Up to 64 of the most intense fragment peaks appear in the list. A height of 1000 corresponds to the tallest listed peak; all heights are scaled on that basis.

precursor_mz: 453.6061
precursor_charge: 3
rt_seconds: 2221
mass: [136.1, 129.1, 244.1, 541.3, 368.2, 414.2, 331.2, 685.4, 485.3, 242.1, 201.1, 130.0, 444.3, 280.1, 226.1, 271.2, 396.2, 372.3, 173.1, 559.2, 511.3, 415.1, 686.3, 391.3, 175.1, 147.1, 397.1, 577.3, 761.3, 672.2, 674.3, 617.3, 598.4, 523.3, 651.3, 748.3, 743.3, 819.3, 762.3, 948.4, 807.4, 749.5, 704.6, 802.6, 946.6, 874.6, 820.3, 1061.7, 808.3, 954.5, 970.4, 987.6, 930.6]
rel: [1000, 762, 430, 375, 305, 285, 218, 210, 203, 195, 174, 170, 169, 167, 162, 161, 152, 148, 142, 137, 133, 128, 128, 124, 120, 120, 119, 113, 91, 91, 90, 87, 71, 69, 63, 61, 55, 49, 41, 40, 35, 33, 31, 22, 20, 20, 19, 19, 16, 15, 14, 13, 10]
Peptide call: KGLDPYSILKPK
Est. probability: 98%
PTMs: none; Elemental formula: C64H107N15O17; Calculated monoisotopic mass: 1357.7969 Da; Precursor mass error: -0.3 ppm; Explained intensity: 54%; Bonds covered: 8 of 11; Taxon: Xenopus laevis; Residues the ladder does not order: K1-D4
Marked peaks:
mz,ion
129.1,y1-H2O
136.1,Imm-Y
147.1,y1
226.1,y2-H2O
244.1,y2
271.2,a3
372.3,y3
396.2,b4-H2O
414.2,b4
485.3,y4
511.3,b5
598.4,y5
674.3,b6
685.4,y6
743.3,b7-H2O
761.3,b7
762.3,b7 iso1
987.6,b9

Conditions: Biological source: Xenopus laevis. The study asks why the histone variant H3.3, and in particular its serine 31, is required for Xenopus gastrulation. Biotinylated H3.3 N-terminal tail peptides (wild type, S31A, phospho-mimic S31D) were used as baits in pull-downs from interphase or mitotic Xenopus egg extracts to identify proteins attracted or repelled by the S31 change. Sample conditions: material: egg extract; extract: biotinylated H3.3 N-terminal tail peptide pull-down, streptavidin beads. Proteins were proteolysed with trypsin. Acquired on Orbitrap Fusion with HCD. Fragment m/z values are accurate only to about 0.5.